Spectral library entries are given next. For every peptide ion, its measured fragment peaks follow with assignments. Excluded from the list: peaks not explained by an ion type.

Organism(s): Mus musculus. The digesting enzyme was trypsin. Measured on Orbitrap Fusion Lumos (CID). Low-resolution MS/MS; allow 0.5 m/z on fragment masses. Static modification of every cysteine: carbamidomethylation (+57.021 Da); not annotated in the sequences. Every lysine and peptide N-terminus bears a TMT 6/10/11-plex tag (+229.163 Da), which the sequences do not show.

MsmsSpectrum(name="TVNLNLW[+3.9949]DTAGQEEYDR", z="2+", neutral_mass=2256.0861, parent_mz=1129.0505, moz=[430.26, 544.36, 582.23, 629.45, 657.45, 771.41, 884.50, 896.30, 897.38, 967.34, 968.38, 1068.42, 1069.43, 1074.60, 1172.62, 1183.44, 1189.61, 1190.55, 1290.50, 1361.56, 1373.52, 1418.66, 1486.55, 1546.62, 1600.57, 1601.62, 1675.82, 1676.93, 1713.66, 1804.86, 1827.74, 1828.72, 1926.81], h=[10, 15, 6, 6, 15, 20, 9, 12, 6, 13, 6, 100, 20, 19, 9, 25, 86, 16, 12, 10, 12, 8, 14, 9, 19, 9, 7, 6, 7, 7, 18, 7, 9], annotation=["b2+", "b3+", "y4+", "a4+", "b4+", "b5+", "b6+", "y7+", "y7+ M+1", "y8+", "y8+ M+1", "y9+", "y9+ M+1", "b7+", "b8-NH3+", "y10+", "b8+", "b8+ M+1", "b9+", "b10+", "y11+", "b11+", "y12+", "b12+", "y13+", "y13+ M+1", "b13+", "b13+ M+1", "y14+", "b14+", "y15+", "y15+ M+1", "y16+"])
Chance of being right: 0.90

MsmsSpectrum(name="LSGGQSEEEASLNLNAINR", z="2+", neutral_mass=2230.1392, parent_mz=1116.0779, moz=[672.36, 700.46, 814.42, 888.44, 999.50, 1014.48, 1017.48, 1085.59, 1107.28, 1146.49, 1214.69, 1217.55, 1286.64, 1304.60, 1343.70, 1399.71, 1417.65, 1472.60, 1531.69, 1559.69, 1644.75, 1744.86, 1758.81, 1801.82, 1888.80], h=[25, 26, 24, 27, 18, 34, 49, 100, 21, 48, 48, 44, 18, 21, 44, 25, 19, 24, 26, 34, 17, 18, 18, 27, 45], annotation=["b5+", "y6+", "y7+", "b7+", "b8-H2O+", "y9+", "b8+", "y10+", "prec-H2O++", "b9+", "y11+", "b10+", "b11-H2O+", "b11+", "y12+", "b12-H2O+", "b12+", "y13+", "b13+", "y14+", "b14+", "y16+", "b15+", "y17+", "y18+"])
Chance of being right: 0.99